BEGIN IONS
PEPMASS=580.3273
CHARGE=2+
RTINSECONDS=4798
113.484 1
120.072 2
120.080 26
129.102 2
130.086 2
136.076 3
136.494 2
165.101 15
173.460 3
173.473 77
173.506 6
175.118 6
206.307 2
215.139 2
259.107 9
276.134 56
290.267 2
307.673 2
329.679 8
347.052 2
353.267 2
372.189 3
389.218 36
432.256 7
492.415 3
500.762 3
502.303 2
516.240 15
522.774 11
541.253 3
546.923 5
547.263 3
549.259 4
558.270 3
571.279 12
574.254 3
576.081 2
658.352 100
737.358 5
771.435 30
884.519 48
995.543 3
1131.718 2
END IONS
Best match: FQLLPEGSLR, secure
Monoisotopic mass: 1158.6397 Da
Intensity explained: 63%
Cleavages seen: 5 of 9
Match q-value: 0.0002
Measured neutral mass: 1158.640 Da
Residues the ladder does not order: F1-Q2, P5-E6, G7-L9
Peaks accounted for: F immonium (120.080), y1+ (175.118), b2-NH3+ (259.107), b2+ (276.134), y6++ (329.679), b3-NH3+ (372.189), b3+ (389.218), y4+ (432.256), b4+ (502.303), y6+ (658.352), y7+ (771.435), y8+ (884.519), y9-NH3+ (995.543)

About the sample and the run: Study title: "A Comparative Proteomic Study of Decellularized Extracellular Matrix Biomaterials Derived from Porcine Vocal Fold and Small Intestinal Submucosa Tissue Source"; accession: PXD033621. Organism of origin: Sus scrofa. Sample conditions: material: small intestinal submucosa; treatment: decellularized (commercial). Protease for the digest: trypsin. Data were collected on Orbitrap Fusion.